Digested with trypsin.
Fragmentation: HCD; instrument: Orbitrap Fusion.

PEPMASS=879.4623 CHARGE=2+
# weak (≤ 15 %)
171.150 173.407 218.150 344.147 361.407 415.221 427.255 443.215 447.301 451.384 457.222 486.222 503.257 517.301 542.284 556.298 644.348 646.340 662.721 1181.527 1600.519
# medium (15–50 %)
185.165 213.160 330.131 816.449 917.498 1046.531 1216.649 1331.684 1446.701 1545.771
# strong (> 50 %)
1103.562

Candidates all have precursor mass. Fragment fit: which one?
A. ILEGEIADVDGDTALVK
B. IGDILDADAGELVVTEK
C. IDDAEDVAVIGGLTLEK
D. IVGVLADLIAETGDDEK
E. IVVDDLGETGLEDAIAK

The peptide is IVVDDLGETGLEDAIAK (E). b and y ions with a match: 4 for A, 0 for B, 1 for C, 2 for D and 14 for E.

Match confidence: firm, 99%
Matched peaks: 185.17 a(2); 213.16 b(2); 218.15 y(2); 330.13 internal VDD; 344.15 internal DDL; 427.26 b(4); 443.22 internal VDDL; 517.30 y(5); 542.28 b(5); 646.34 y(6); 816.45 y(8); 917.50 y(9); 1046.53 y(10); 1103.56 y(11); 1216.65 y(12); 1331.68 y(13); 1446.70 y(14); 1545.77 y(15)